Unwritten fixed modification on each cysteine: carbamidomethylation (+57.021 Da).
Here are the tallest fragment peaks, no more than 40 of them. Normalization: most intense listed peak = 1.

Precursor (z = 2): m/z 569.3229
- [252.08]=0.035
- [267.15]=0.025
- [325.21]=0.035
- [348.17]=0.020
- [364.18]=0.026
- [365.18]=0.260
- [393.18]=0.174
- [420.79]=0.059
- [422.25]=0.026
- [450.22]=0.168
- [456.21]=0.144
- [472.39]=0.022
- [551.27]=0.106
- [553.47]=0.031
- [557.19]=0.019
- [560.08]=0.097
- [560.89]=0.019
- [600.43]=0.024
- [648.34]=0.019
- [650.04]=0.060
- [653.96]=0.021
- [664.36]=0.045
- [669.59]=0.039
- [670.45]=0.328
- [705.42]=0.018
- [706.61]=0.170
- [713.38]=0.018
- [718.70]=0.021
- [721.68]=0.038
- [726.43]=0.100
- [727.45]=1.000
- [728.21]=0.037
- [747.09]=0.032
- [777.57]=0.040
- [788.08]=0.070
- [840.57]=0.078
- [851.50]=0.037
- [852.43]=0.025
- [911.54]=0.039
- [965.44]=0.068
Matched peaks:
* 325.21 = y3 +GIK(+8)
* 472.39 = y4 +F
* 670.45 = y6 +PT
* 727.45 = y7 +G
* 364.18 = y7(2+)
* 840.57 = y8 +L
* 420.79 = y8(2+)
* 911.54 = y9 +A
* 456.21 = y9(2+)
* 393.18 = b4-H2O
* 450.22 = b5-H2O
* 648.34 = b7-H2O
* 965.44 = b10-H2O
* 560.08 = parent-H2O(2+)
ID: EPALGPTFGIK(+8) [secure, 99%]
Modifications: a heavy SILAC label on K11; Precursor mass error: -0.8 ppm; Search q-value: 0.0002; Protein match: Formate--tetrahydrofolate ligase (fhs, A6QHR5); Observed mass: 1136.631 Da; Residues the ladder does not order: E1-P2, P6-T7, G9-K11

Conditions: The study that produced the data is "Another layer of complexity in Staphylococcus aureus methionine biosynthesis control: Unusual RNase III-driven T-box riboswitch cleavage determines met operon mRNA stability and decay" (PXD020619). Derived from Staphylococcus aureus subsp. aureus str. Newman. Peptides were generated by digestion with trypsin. Fragmentation technique: CID. Low-resolution MS/MS; allow 0.5 m/z on fragment masses.